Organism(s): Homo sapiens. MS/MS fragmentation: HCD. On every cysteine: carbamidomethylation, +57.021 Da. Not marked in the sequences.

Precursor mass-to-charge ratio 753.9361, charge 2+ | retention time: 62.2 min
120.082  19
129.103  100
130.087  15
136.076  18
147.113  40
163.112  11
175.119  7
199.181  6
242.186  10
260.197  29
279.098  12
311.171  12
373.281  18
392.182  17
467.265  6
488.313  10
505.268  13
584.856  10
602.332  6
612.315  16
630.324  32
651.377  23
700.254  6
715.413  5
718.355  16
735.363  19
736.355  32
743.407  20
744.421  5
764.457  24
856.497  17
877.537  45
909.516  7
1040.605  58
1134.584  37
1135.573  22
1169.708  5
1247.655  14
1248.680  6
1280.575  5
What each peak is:
- 147.113: y1
- 260.197: y2
- 373.281: y3
- 488.313: y4
- 651.377: y5
- 764.457: y6
- 877.537: y7
- 1040.605: y8
- 311.171: b3
- 467.265: b4
- 630.324: b5
- 743.407: b6
- 856.497: b7
- 1134.584: b9
- 1247.655: b10
- 129.103: y1-H2O
- 130.087: y1-NH3
- 242.186: y2-H2O
- 612.315: b5-H2O
- 279.098: YD internal
- 392.182: IYD internal
- 505.268: LIYD internal
- 136.076: imm. Y
Leading candidate: (carb)-AVPRYLIYDIIK
P(correct): 90%
Mods: carbamylation on the N-terminus
Molecular formula: C72H115N17O18
Matched intensity: 76%
Taxon: Homo sapiens
Precursor neutral mass: 1505.858 Da
Order not shown by the fragments: A1-P3